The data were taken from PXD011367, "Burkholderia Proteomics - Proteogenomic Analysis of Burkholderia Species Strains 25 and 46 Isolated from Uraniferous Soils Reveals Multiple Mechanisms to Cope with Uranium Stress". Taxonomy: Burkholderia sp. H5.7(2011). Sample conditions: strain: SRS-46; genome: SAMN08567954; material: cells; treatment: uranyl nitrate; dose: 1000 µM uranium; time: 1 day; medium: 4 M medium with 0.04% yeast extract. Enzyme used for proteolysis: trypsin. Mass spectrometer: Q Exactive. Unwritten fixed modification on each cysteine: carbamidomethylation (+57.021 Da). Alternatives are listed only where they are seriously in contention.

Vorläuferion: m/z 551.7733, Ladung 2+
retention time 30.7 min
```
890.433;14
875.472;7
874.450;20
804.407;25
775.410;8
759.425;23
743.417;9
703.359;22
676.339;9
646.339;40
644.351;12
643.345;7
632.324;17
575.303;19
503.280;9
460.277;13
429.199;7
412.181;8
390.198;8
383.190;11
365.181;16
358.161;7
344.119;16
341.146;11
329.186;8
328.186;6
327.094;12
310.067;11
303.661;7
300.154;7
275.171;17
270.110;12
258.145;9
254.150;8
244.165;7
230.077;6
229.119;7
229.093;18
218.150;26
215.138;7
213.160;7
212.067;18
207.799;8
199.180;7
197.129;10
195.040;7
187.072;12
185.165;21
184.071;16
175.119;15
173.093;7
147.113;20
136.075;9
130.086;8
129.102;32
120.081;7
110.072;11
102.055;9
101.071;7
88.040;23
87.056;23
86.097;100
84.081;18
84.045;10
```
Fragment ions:
| m/z | ion |
|---|---|
| 84.045 | E-H2O immonium |
| 84.081 | K-NH3 immonium |
| 86.097 | L/I immonium |
| 87.056 | a1 |
| 88.040 | D immonium |
| 102.055 | E immonium |
| 129.102 | y1-H2O |
| 130.086 | y1-NH3 |
| 147.113 | y1 |
| 212.067 | b2-NH3 |
| 218.150 | y2 |
| 229.093 | b2 |
| 327.094 | b3-NH3 |
| 329.186 | y3-H2O |
| 344.119 | b3 |
| 358.161 | internal-DLE |
| 429.199 | internal-ADLE |
| 460.277 | y4 |
| 575.303 | y5 |
| 646.339 | y6 |
| 759.425 | y7 |
| 874.450 | y8 |
Candidate: NNDLADLEAK
Confidence in the match: 99%
Modified residues: none | Monoisotopic mass: 1101.5302 Da | Cleavages seen: 7 of 9 | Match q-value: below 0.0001 | Stretches of unproven order: L7-E8
Likely co-fragmented peptide: EGLTAELDQK (2+), giving b2 187.072, y2 275.171, b3 300.154, y3 390.198, y4 503.280, y5 632.324, y6 703.359, y7 804.407